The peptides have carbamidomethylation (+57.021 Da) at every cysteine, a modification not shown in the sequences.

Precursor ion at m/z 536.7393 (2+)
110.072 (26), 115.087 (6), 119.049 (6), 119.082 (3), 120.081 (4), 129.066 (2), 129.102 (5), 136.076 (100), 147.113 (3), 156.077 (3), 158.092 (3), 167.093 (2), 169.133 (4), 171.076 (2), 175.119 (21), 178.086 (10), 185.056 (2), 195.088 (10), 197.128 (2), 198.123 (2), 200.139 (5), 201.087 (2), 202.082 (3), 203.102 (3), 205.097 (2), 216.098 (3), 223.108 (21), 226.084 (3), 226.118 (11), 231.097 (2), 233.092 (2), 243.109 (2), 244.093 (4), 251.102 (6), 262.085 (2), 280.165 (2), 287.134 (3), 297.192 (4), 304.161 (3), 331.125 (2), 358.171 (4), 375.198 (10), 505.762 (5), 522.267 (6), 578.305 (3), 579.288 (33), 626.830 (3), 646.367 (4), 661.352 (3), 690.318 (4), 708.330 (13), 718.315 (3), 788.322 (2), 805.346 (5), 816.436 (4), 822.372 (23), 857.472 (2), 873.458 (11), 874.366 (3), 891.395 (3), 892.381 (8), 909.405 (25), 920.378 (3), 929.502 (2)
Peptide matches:
1. YSNEGFAER [99%]
Chemical formula: C46H65N13O17 | Monoisotopic mass: 1071.4621 Da | Share of listed intensity explained: 65% | Bonds covered: 8 of 8 | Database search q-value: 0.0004 | Residues the ladder does not order: none
Annotated peaks:
110.072 26 ?
115.087 6 ?
119.049 6 ?
119.082 3 ?
120.081 4 immonium F
129.066 2 ?
129.102 5 ?
136.076 100 immonium Y
147.113 3 ?
156.077 3 ?
158.092 3 y1-NH3+
167.093 2 ?
169.133 4 ?
171.076 2 ?
175.119 21 y1+
178.086 10 ?
185.056 2 ?
195.088 10 ?
197.128 2 ?
198.123 2 ?
200.139 5 ?
201.087 2 int AE
202.082 3 int SN
203.102 3 ?
205.097 2 int GF
216.098 3 int NE-CO
223.108 21 a2+
226.084 3 int NE-H2O
226.118 11 ?
231.097 2 ?
233.092 2 b2-H2O+
243.109 2 ?
244.093 4 int NE
251.102 6 b2+
262.085 2 ?
280.165 2 ?
287.134 3 y2-NH3+
297.192 4 ?
304.161 3 y2+
331.125 2 int SNE
358.171 4 y3-NH3+
375.198 10 y3+
505.762 5 ?
522.267 6 y4+
578.305 3 ?
579.288 33 y5+
626.830 3 ?
646.367 4 ?
661.352 3 ?
690.318 4 y6-H2O+
708.330 13 y6+
718.315 3 ?
788.322 2 ?
805.346 5 y7-NH3+
816.436 4 ?
822.372 23 y7+
857.472 2 ?
873.458 11 ?
874.366 3 ?
891.395 3 y8-H2O+
892.381 8 y8-NH3+
909.405 25 y8+
920.378 3 ?
929.502 2 ?

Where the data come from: Organisms in this study: Spodoptera frugiperda and Trichoplusia ni. Sample conditions: strain: Sf21; material: cells; extract: tryptic peptides, high pH reversed-phase prefractionated; method: MaxQuant Andromeda peak list, HCD FTMS. Cleaved with trypsin. The software merged each recognised isotope cluster into one peak at charge 1.